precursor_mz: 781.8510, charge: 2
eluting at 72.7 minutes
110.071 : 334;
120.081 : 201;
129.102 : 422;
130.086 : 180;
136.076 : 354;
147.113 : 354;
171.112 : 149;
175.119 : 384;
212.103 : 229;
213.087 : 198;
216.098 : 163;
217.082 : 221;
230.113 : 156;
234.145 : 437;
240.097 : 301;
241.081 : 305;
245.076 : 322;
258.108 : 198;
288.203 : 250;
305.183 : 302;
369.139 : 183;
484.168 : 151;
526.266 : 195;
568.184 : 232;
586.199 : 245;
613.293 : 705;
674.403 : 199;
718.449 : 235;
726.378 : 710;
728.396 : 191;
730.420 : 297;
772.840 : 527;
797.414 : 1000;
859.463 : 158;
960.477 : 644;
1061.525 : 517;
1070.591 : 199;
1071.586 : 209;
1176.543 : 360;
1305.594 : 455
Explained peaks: y7+ (797.414), y6+ (726.378), y5+ (613.293), y8+ (960.477), precursor-H2O++ (772.840), y9+ (1061.525), y11+ (1305.594), y1+ (175.119), y10+ (1176.543), Y immonium (136.076), internal Q(deam)D (245.076), b2-NH3+ (241.081), b2-H2O+ (240.097), b5-NH3+ (586.199), internal DT (217.082), b2+ (258.108), y4+ (526.266), b3-H2O+ (369.139), a2+ (230.113), b4-H2O+ (484.168)
Possible identities:
  QEQ(deam)DTYALSSYTR (99%)
PTMs: deamidation on Q3; Mass error: -1.4 ppm; Explained intensity: 62%; Bonds covered: 9 of 12; Protein: Acetyl-CoA acetyltransferase, mitochondrial (Acat1, Q8QZT1); Position in protein: 206-218; Residues whose order the peaks leave open: Q1-E2, S10-T12

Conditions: Source organism: Mus musculus. Recorded for this sample: genotype: wild type. Proteolytic enzyme: trypsin. MS2 spectra: HCD, acquired on Q Exactive Plus.